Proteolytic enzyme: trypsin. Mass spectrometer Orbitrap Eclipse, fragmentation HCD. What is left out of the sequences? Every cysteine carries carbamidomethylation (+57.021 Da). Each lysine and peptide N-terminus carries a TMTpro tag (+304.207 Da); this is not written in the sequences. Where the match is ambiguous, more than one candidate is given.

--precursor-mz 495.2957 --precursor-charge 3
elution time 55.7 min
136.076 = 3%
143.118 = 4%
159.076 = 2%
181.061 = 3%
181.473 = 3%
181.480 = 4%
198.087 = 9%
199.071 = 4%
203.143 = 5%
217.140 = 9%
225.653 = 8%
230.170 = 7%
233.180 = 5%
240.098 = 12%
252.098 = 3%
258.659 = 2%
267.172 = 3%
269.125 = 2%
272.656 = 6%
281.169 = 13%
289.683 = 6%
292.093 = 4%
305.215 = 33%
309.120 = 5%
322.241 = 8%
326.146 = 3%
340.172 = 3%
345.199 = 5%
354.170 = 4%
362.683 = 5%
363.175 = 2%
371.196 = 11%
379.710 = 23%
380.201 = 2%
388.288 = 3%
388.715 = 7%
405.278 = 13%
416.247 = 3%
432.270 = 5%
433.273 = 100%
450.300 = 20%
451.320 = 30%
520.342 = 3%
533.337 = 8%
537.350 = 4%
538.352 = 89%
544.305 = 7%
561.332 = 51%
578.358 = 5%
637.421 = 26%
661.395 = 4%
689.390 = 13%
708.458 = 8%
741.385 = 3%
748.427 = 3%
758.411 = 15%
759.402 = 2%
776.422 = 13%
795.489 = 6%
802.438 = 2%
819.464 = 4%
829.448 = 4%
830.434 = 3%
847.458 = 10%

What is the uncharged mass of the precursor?
The expression (m/z − 1.00728) × 3 evaluates to 1482.865 Da.

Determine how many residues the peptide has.
8 residues long.

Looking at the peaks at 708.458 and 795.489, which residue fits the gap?
The gap equals 87.031 and corresponds to serine (S), which has a residue mass of 87.032.

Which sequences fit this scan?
{"QQQSAVSK": "99%"}

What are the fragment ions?
451.320 is y1; 538.352 is y2; 637.421 is y3; 708.458 is y4; 795.489 is y5; 433.273 is b1; 561.332 is b2; 689.390 is b3; 776.422 is b4; 847.458 is b5; 520.342 is y2-H2O; 544.305 is b2-NH3; 758.411 is b4-H2O; 759.402 is b4-NH3; 829.448 is b5-H2O; 830.434 is b5-NH3; 405.278 is a1; 533.337 is a2; 661.395 is a3; 748.427 is a4; 819.464 is a5; 159.076 is internal-SA; 305.215 is whole tag

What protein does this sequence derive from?
Syndetin (Vps50, Q8CI71, Mus musculus), residues 95 to 102.

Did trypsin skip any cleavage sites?
Zero missed sites.